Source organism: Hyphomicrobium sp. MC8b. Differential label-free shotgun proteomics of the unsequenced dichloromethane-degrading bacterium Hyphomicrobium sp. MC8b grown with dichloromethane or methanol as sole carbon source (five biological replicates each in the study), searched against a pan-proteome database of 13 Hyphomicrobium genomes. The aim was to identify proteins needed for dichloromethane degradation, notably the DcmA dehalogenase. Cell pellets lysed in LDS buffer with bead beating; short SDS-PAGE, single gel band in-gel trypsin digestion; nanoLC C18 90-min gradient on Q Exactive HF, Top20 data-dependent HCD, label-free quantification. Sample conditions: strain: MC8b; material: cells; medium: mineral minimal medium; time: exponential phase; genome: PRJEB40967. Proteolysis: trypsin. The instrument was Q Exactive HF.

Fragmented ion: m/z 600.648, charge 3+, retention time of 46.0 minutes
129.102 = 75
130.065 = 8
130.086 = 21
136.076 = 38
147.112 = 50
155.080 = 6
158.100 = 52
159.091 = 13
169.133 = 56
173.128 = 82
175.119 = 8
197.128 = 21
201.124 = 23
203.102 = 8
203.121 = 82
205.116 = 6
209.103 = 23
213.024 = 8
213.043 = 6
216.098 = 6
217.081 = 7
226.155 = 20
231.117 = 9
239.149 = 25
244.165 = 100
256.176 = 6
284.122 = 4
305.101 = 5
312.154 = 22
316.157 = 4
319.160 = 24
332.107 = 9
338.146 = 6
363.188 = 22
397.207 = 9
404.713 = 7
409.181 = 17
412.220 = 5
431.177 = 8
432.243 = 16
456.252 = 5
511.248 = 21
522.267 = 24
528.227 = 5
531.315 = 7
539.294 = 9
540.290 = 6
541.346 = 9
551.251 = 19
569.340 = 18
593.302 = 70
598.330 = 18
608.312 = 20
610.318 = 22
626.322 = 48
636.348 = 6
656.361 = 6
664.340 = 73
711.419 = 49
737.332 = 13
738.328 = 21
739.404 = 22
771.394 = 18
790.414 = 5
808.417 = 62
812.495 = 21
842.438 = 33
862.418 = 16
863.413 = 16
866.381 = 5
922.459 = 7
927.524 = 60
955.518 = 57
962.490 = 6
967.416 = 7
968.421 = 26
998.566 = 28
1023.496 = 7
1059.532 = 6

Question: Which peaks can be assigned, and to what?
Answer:
ion	m/z
y1	147.112
y3	397.207
y4	511.248
y5	610.318
y7	808.417
y7++	404.713
y8	922.459
b2	209.103
b3	338.146
b4	409.181
b5	522.267
b6	593.302
b7	664.340
y1-H2O	129.102
y1-NH3	130.086
y7-H2O	790.414
a7	636.348
internal-NPTV	412.220
imm Y	136.076

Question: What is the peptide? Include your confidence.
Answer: HAEALAAITNPTVNSYK
Probability correct: 99%

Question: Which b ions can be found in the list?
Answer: b2, b3, b4, b5, b6 and b7.

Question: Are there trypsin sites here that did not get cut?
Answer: No site was missed.